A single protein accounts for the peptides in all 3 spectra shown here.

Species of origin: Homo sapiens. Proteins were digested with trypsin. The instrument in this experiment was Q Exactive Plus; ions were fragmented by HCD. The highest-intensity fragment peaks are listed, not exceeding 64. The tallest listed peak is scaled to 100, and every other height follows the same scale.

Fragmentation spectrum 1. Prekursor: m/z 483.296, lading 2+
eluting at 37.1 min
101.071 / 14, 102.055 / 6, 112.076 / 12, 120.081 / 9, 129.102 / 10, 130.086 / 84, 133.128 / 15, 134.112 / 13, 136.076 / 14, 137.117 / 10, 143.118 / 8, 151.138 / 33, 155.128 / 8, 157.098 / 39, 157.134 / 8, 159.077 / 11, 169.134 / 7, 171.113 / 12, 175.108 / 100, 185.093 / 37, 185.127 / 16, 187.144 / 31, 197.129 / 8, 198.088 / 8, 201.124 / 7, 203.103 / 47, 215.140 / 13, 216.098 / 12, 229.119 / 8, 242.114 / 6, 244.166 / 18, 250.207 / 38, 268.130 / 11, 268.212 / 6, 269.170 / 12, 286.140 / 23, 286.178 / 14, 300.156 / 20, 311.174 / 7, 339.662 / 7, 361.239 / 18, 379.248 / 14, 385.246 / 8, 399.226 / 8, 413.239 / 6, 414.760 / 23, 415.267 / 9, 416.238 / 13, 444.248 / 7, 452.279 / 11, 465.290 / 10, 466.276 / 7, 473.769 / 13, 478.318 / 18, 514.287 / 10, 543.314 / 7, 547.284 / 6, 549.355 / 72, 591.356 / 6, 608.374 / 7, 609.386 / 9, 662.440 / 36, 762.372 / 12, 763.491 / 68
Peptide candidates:
1. TTTIAVEVK[Label:2H(4)] | 99%
Peaks accounted for: 151.138 is y1, 250.207 is y2, 379.248 is y3, 478.318 is y4, 549.355 is y5, 662.440 is y6, 763.491 is y7, 203.103 is b2, 133.128 is y1-H2O, 134.112 is y1-NH3, 361.239 is y3-H2O, 185.093 is b2-H2O, 286.140 is b3-H2O, 399.226 is b4-H2O, 175.108 is a2, 143.118 is internal-AV-CO, 157.134 is internal-IA-CO, 171.113 is internal-AV, 185.127 is internal-IA, 187.144 is internal-TI-CO, 197.129 is internal-TI-H2O, 201.124 is internal-VE-CO, 215.140 is internal-TI, 229.119 is internal-VE, 286.178 is internal-TIA, 300.156 is internal-AVE, 385.246 is internal-TIAV, 413.239 is internal-IAVE, 102.055 is imm E

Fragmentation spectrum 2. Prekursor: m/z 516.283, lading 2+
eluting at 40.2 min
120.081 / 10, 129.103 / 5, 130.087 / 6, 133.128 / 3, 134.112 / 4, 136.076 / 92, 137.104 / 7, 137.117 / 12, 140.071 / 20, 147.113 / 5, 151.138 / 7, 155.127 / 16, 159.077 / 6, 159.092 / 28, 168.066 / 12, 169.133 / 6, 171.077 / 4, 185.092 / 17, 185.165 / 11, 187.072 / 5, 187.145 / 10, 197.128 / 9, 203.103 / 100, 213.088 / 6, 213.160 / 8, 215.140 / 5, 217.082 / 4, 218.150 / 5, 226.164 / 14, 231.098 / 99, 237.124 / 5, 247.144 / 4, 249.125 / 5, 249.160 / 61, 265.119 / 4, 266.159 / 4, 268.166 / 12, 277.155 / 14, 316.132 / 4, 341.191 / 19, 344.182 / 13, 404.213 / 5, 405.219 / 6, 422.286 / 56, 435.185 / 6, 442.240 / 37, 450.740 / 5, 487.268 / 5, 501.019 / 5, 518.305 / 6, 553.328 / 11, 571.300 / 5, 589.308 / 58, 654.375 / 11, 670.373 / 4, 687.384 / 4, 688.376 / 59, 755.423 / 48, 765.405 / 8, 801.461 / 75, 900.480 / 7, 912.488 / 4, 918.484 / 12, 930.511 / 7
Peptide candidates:
1. TEIVFTGEK[Label:13C(6)15N(2)] | 90%
Peaks accounted for: 155.127 is y1, 341.191 is y3, 442.240 is y4, 589.308 is y5, 688.376 is y6, 801.461 is y7, 930.511 is y8, 231.098 is b2, 344.182 is b3, 137.117 is y1-H2O, 266.159 is y2-H2O, 571.300 is y5-H2O, 670.373 is y6-H2O, 912.488 is y8-H2O, 213.088 is b2-H2O, 203.103 is a2, 159.077 is internal-TG, 185.165 is internal-IV-CO, 187.072 is internal-GE, 213.160 is internal-IV, 247.144 is internal-VF, 249.125 is internal-FT, 435.185 is internal-FTGE, 120.081 is imm F

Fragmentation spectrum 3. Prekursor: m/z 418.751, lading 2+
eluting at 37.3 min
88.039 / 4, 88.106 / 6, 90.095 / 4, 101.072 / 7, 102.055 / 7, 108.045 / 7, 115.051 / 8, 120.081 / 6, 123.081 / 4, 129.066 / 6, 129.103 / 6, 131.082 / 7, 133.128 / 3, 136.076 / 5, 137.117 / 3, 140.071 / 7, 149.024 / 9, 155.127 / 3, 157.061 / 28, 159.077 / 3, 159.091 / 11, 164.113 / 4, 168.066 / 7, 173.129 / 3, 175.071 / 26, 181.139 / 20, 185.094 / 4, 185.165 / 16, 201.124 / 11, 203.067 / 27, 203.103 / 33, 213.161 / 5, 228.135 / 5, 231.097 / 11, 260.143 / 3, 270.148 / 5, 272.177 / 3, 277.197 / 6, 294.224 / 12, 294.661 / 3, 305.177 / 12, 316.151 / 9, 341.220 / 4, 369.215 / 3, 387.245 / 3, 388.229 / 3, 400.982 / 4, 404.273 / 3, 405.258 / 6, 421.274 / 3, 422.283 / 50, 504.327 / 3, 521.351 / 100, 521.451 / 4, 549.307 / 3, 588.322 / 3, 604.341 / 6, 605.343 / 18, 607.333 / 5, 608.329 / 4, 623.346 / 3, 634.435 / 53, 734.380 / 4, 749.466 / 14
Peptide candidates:
1. SDIVQLR[Label:13C(6)] | 99%
Peaks accounted for: 181.139 is y1, 294.224 is y2, 422.283 is y3, 521.351 is y4, 634.435 is y5, 749.466 is y6, 203.067 is b2, 316.151 is b3, 164.113 is y1-NH3, 277.197 is y2-NH3, 404.273 is y3-H2O, 405.258 is y3-NH3, 504.327 is y4-NH3, 175.071 is a2, 185.165 is internal-IV-CO, 213.161 is internal-IV, 228.135 is internal-VQ, 341.220 is internal-IVQ, 88.039 is imm D, 101.072 is imm Q

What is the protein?
Vigilin (HDLBP, Q00341).

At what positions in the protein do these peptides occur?
TEIVFTGEK (266-274), TTTIAVEVK (295-303), SDIVQLR (551-557).

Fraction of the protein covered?
2% coverage, from 25 of 1268 residues.